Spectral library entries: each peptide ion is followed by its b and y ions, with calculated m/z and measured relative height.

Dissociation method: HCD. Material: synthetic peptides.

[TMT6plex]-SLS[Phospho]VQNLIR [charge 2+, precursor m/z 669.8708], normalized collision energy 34
175.119(100%) y1
288.203(15%) y2
317.202(40%) b1
401.287(12%) y3
430.286(24%) b2
515.330(14%) y4
643.389(18%) y5
742.457(37%) y6
824.412(6%) b5
938.455(8%) b6
1051.539(5%) b7
1164.623(5%) b8

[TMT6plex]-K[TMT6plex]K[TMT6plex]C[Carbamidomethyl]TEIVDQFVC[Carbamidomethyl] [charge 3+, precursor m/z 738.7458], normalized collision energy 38
179.048(87%) y1
278.117(23%) y2
294.218(1%) b1++
472.847(3%) b2++
552.862(2%) b3++
587.428(3%) b1
603.386(4%) b4++
667.907(48%) b5++
724.449(28%) b6++
773.983(16%) b7++
831.497(100%) b8++
895.526(40%) b9++
969.060(5%) b10++

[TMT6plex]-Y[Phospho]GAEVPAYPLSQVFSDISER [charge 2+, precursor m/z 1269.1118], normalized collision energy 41
175.119(27%) y1
304.162(7%) y2
391.194(9%) y3
473.200(25%) b1
504.278(57%) y4
530.221(18%) b2
601.258(34%) b3
619.305(6%) y5
706.337(5%) y6
730.301(100%) b4
829.369(44%) b5
853.405(8%) y7
926.422(5%) b6
952.473(5%) y8
997.459(10%) b7
1080.532(4%) y9
1160.523(5%) b8
1167.564(7%) y10
1377.701(15%) y12
1611.801(4%) y14
1708.854(19%) y15

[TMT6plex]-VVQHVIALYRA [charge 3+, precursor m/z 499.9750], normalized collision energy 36
246.156(1%) y2
329.239(9%) b1
347.216(60%) b4++
396.750(13%) b5++
409.219(4%) y3
428.307(20%) b2
453.292(2%) b6++
471.780(2%) y8++
488.811(3%) b7++
522.303(12%) y4
556.366(100%) b3
593.341(33%) y5
693.424(16%) b4
706.425(66%) y6
805.493(16%) y7
942.552(2%) y8

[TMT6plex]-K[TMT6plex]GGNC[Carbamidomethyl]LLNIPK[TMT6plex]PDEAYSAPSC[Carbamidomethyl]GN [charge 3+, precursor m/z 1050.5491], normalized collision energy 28
350.113(12%) y3
437.145(1%) y4
488.276(3%) b5++
534.198(100%) y5
544.818(11%) b6++
601.360(17%) b7++
605.235(17%) y6
658.381(52%) b8++
692.267(6%) y7
714.924(81%) b9++
815.514(1%) b4
855.330(3%) y8
861.404(8%) y14++
917.946(2%) y15++
926.367(2%) y9
942.079(42%) b11++
974.967(2%) y16++
1048.119(16%) b13++
1088.629(2%) b6
1112.640(7%) b14++
1148.159(12%) b15++
1201.713(3%) b7
1229.690(19%) b16++
1267.490(8%) y12
1273.206(18%) b17++
1308.725(62%) b18++
1315.756(5%) b8
1400.767(4%) b20++
1428.840(10%) b9
1721.800(5%) y14

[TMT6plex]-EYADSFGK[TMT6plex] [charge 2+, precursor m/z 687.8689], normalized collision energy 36
359.213(64%) b1
376.276(15%) y1
433.297(35%) y2
522.276(30%) b2
580.366(21%) y3
593.313(19%) b3
667.398(94%) y4
708.340(100%) b4
782.425(28%) y5
795.372(28%) b5
853.462(29%) y6
942.441(14%) b6
999.462(9%) b7
1016.525(44%) y7

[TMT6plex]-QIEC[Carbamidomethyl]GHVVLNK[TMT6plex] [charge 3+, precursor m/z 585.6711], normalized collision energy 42
358.229(39%) b1
376.276(35%) y1
471.313(30%) b2
477.737(77%) b6++
490.319(57%) y2
527.271(9%) b7++
576.805(2%) b8++
600.355(41%) b3
603.403(64%) y3
702.471(56%) y4
760.386(35%) b4
801.540(16%) y5
817.408(100%) b5
954.466(9%) b6

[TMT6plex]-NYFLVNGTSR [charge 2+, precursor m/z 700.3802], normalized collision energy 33
262.151(13%) y2
344.213(100%) b1
363.199(3%) y3
420.220(21%) y4
507.276(63%) b2
534.263(25%) y5
633.331(31%) y6
654.345(80%) b3
746.416(33%) y7
767.429(93%) b4
866.497(56%) b5
893.484(44%) y8
980.540(20%) b6
1037.562(10%) b7
1056.547(39%) y9
1138.609(9%) b8
1225.641(14%) b9

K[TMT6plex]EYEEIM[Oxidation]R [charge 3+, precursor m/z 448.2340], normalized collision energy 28
175.119(8%) y1
218.123(3%) y3++
244.158(2%) b2++
322.154(12%) y2
347.165(2%) y5++
390.210(3%) b4++
428.697(9%) y6++
435.238(17%) y3
487.308(100%) b2
564.281(40%) y4
650.371(25%) b3
693.324(27%) y5
779.414(7%) b4
856.387(7%) y6
908.456(2%) b5